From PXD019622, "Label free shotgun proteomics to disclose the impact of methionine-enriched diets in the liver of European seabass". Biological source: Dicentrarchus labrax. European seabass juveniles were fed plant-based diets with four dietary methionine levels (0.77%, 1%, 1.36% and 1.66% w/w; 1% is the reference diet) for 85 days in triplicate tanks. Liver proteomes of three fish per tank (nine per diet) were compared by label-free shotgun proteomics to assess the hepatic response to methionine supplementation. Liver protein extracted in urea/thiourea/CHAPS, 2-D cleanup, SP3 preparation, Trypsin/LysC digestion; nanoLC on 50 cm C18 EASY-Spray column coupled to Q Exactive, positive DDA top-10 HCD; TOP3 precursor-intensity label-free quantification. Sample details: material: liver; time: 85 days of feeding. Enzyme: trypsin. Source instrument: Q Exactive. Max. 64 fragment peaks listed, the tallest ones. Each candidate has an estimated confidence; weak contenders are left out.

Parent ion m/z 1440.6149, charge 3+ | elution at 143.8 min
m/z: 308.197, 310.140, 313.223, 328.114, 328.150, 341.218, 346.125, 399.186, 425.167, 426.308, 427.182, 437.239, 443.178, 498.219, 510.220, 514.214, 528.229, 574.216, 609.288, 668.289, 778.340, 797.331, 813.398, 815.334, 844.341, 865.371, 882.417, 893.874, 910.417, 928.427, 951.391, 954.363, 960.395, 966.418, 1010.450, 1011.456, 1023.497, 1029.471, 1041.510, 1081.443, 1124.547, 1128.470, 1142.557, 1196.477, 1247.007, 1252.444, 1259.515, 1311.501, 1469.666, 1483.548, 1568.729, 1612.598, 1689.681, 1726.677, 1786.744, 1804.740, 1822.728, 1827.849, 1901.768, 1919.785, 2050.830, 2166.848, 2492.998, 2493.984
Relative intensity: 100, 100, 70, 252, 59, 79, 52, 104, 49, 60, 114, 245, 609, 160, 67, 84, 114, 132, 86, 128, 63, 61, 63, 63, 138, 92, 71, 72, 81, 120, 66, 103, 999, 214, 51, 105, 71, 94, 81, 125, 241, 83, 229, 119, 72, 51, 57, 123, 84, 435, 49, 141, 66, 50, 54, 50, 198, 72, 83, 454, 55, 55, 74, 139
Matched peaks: 778.340 = y6, 865.371 = y7, 966.418 = y8, 1081.443 = y9, 1196.477 = y10, 1311.501 = y11, 1483.548 = y13, 1612.598 = y14, 1822.728 = y16, 1919.785 = y17, 960.395 = y17(2+), 2050.830 = y18, 2492.998 = y22, 1247.007 = y22(2+), 341.218 = b4, 813.398 = b8, 928.427 = b9, 1041.510 = b10, 1142.557 = b11, 1469.666 = b14, 1568.729 = b15, 1827.849 = b18, 1901.768 = y17-H2O, 951.391 = y17-H2O(2+), 910.417 = b9-H2O, 1023.497 = b10-H2O, 1124.547 = b11-H2O, 313.223 = a4, 308.197 = int(PPL), 310.140 = int(PTE-H2O), 328.114 = int(PDD), 328.150 = int(PTE), 346.125 = int(TED), 399.186 = int(APTE), 427.182 = int(PDDV), 437.239 = int(PPLE), 443.178 = int(PTED), 528.229 = int(PDDVT), 574.216 = int(PTEDM), 609.288 = int(PPLEGD), 2493.984 = y22 isotope
Peptide candidates:
#1 LGLGIDEDDLTPDDVTSAPTEDMPPLEGDDDDTSRMEEVD (very likely)
Mods: none; Chemical formula: C176H275N43O79S2; Calculated mass: 4318.8265 Da; Precursor mass error: -0.8 ppm; Matched intensity: 79%; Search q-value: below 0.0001; Species: Dicentrarchus labrax; Residues whose order the peaks leave open: L1-G4, I5-D8, P12-D14, T16-A18, P19-D22, P25-L26, G28-D29, R35-D40